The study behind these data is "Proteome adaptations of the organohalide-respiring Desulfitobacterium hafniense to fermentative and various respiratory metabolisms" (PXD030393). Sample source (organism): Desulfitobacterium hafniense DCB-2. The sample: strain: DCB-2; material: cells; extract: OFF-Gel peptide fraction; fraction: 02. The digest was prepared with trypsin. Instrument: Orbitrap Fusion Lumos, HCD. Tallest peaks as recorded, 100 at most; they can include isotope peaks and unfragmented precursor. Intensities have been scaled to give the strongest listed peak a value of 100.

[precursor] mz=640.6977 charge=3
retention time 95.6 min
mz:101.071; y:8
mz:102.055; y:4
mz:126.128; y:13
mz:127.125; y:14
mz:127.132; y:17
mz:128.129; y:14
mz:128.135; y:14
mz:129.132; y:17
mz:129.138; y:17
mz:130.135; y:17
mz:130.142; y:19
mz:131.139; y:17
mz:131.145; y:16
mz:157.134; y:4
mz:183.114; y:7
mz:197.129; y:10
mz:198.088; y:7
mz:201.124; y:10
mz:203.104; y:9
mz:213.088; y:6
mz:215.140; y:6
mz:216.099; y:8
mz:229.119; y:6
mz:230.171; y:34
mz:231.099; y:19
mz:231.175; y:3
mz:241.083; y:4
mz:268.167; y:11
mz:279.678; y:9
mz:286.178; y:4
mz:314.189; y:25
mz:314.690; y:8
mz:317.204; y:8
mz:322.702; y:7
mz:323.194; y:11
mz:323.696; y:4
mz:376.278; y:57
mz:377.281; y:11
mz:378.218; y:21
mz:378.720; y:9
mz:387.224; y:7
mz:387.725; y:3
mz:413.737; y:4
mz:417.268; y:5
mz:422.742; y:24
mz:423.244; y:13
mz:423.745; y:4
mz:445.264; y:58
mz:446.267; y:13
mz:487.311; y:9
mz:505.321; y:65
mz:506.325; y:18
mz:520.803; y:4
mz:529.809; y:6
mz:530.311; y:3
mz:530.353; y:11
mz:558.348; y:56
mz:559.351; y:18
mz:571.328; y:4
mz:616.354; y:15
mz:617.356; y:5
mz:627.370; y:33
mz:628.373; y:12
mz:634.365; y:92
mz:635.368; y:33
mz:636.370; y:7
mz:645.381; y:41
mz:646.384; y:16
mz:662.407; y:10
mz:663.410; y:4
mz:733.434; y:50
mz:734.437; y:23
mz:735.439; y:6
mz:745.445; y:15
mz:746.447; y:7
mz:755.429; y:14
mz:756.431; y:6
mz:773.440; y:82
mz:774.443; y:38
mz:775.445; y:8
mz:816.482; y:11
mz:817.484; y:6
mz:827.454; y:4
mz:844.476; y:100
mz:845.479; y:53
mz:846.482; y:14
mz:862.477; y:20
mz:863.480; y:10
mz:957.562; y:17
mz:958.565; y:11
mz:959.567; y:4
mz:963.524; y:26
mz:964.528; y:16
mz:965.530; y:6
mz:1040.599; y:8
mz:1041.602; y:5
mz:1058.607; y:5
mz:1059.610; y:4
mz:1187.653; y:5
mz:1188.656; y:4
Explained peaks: 101.071 immonium Q, 102.055 immonium E, 126.128 tag reporter, 127.125 tag reporter, 127.132 tag reporter, 128.129 tag reporter, 128.135 tag reporter, 129.132 tag reporter, 129.138 tag reporter, 130.135 tag reporter, 130.142 tag reporter, 131.139 tag reporter, 131.145 tag reporter, 183.114 int. LS-H2O, 197.129 int. LT-H2O, 198.088 int. SQ-H2O, 201.124 int. LS, 203.104 int. TE-CO, 213.088 int. TE-H2O, 215.140 int. LT, 216.099 int. SQ, 229.119 int. EV, 230.171 cleaved tag, 231.099 int. TE, 231.175 cleaved tag isotope, 268.167 int. ALT-H2O, 286.178 int. ALT, 317.204 b1, 376.278 y1, 377.281 y1 isotope, 417.268 a2, 445.264 b2, 446.267 b2 isotope, 487.311 y2-H2O, 505.321 y2, 506.325 y2 isotope, 530.353 a3, 558.348 b3, 559.351 b3 isotope, 616.354 y3-H2O, 617.356 y3-H2O isotope, 627.370 b4-H2O, 628.373 b4-H2O isotope, 634.365 y3, 635.368 y3 isotope, 636.370 y3 2nd isotope, 645.381 b4, 646.384 b4 isotope, 733.434 y4, 734.437 y4 isotope, 735.439 y4 2nd isotope, 745.445 a5, 746.447 a5 isotope, 755.429 b5-H2O, 756.431 b5-H2O isotope, 773.440 b5, 774.443 b5 isotope, 775.445 b5 2nd isotope, 816.482 a6, 817.484 a6 isotope, 827.454 b6-NH3, 844.476 b6, 845.479 b6 isotope, 846.482 b6 2nd isotope, 862.477 y5, 863.480 y5 isotope, 957.562 b7, 958.565 b7 isotope, 959.567 b7 2nd isotope, 963.524 y6, 964.528 y6 isotope, 965.530 y6 2nd isotope, 1040.599 b8-H2O, 1041.602 b8-H2O isotope, 1058.607 b8, 1059.610 b8 isotope, 1187.653 b9, 1188.656 b9 isotope
Peptide: (+229.16)-SQLSQALTEVEEK(+229.16), 0.99
Elemental formula: C77[13C]8H144N18[15N]2O29
Monoisotopic mass: 1919.0617 Da
Mass error: +5.0 ppm
Matched intensity: 89%
Backbone bonds with an ion: 12 of 12
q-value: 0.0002
Measured neutral mass: 1919.071 Da
Residues whose order the peaks leave open: none